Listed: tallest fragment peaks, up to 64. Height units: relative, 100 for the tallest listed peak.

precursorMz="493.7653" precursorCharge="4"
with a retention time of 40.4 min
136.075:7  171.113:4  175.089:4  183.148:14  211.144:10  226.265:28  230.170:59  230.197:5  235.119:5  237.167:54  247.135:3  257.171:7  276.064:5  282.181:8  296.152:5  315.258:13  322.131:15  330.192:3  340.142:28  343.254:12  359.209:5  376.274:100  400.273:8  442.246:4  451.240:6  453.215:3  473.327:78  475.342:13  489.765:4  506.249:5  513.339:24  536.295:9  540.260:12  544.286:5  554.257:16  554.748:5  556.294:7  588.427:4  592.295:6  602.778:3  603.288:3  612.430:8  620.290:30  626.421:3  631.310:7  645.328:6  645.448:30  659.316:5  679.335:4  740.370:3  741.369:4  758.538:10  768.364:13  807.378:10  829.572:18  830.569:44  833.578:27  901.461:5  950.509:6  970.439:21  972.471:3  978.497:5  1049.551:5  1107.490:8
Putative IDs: {"[TMT6plex]-EM[Oxidation]NPALGIDC[Carbamidomethyl]LHK[TMT6plex]": "high"}
Modifications: a TMT 6/10/11-plex tag on the N-terminus, oxidation on M2, carbamidomethylation on C10 and a TMT 6/10/11-plex tag on K13
Elemental formula: C79[13C]8H144N20[15N]2O25S2
Calculated mass: 1971.0323 Da
Mass error: -0.1 ppm
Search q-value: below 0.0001
Protein: T-complex protein 1 subunit epsilon (CCT5, P48643)
Protein's organism: Homo sapiens
Observed mass: 1971.032 Da
Order taken from the database: P4-L6, G7-I8, D9-C10
What each peak is:
376.274	y1
230.170	tag ion
620.290	b3
513.339	y2
536.295	y7(2+)
282.181	internal PAL
257.171	y2(2+)
556.294	b3-64
451.240	y5(2+)
592.295	a3
359.209	b1
506.249	b2
901.461	b6
442.246	b2-64
626.421	y3

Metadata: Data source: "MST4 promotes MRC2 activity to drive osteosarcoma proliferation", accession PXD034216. The sample originates from Homo sapiens. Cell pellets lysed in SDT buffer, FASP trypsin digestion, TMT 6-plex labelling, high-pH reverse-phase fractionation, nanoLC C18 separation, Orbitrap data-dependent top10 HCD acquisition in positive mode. The sample: strain: SaOS-2; material: osteosarcoma cells; tmt mix: MST4 overexpression and empty vector control, three replicates each. Proteins were digested with trypsin. The instrument was Orbitrap Fusion, and the fragmentation method was HCD.